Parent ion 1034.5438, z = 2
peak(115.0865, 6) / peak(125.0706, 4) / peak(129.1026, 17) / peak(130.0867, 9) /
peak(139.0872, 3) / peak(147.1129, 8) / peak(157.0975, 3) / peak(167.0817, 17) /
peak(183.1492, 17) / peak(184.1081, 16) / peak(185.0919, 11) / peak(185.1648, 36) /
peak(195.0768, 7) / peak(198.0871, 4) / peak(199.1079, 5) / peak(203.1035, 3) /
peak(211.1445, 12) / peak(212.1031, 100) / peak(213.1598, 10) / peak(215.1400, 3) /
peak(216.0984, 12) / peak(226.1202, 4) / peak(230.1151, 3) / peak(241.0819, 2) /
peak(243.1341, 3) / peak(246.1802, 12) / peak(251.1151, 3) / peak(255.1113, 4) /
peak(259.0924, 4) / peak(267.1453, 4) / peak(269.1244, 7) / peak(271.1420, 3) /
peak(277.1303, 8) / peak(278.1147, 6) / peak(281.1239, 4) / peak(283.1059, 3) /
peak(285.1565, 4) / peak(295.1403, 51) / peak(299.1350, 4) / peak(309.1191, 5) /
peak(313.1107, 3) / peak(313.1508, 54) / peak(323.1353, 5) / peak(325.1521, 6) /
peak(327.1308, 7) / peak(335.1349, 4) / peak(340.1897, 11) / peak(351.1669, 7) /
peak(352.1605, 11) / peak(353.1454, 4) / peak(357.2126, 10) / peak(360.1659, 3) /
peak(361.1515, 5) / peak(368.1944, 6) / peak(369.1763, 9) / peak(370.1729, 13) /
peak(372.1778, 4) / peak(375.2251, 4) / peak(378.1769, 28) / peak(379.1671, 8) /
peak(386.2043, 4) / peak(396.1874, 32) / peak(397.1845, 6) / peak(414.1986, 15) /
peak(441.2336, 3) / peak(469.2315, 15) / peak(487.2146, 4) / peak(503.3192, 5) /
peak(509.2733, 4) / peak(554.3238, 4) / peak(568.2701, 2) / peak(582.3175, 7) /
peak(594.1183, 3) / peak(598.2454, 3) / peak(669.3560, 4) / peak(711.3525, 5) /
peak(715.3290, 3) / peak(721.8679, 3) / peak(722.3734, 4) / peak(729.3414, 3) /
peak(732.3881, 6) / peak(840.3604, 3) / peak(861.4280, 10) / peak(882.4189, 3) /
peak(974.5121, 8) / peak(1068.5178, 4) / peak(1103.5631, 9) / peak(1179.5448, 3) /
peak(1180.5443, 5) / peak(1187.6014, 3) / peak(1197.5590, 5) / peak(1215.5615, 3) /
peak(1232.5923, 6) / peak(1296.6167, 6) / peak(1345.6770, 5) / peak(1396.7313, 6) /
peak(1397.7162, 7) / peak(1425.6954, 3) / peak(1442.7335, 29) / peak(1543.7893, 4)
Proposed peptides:
1) IVPNTTPLEEIES(+27.99)NKEVK | highly likely, 85%
Mods: formylation on S13
Calculated mass: 2067.0736 Da
Intensity explained: 39%
Protein: GMP synthase [glutamine-hydrolyzing] subunit A (guaAA, Q58970)
Organism: Methanocaldococcus jannaschii
Stretches of unproven order: I1-V2, P3-T5, S13-N14
Annotated peaks: {"y1": 147.1129, "y2": 246.1802, "y3": 375.2251, "y4": 503.3192, "y6": 732.3881, "y7": 861.4280, "y8": 974.5121, "y9": 1103.5631, "y10": 1232.5923, "y11": 1345.6770, "y12": 1442.7335, "y12++": 721.8679, "y13": 1543.7893, "b2": 213.1598, "y1-H2O": 129.1026, "y1-NH3": 130.0867, "y3-H2O": 357.2126, "y10-NH3": 1215.5615, "y12-NH3": 1425.6954, "a2": 185.1648, "PNT-H2O internal": 295.1403, "PNT internal": 313.1508, "LEE internal": 372.1778, "PNTT internal": 414.1986, "TPLE internal": 441.2336, "PLEE internal": 469.2315, "ES(+27.99)NK internal": 487.2146, "PLEEIE internal": 711.3525, "y12++ isotope": 722.3734}

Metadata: The sample was prepared from Methanocaldococcus jannaschii. Conditions of this sample: material: purified recombinant glutamine amidotransferase, in-gel tryptic peptides; genotype: D110N substitution. The enzyme used for digestion was trypsin. Analysis was carried out on Q Exactive HF.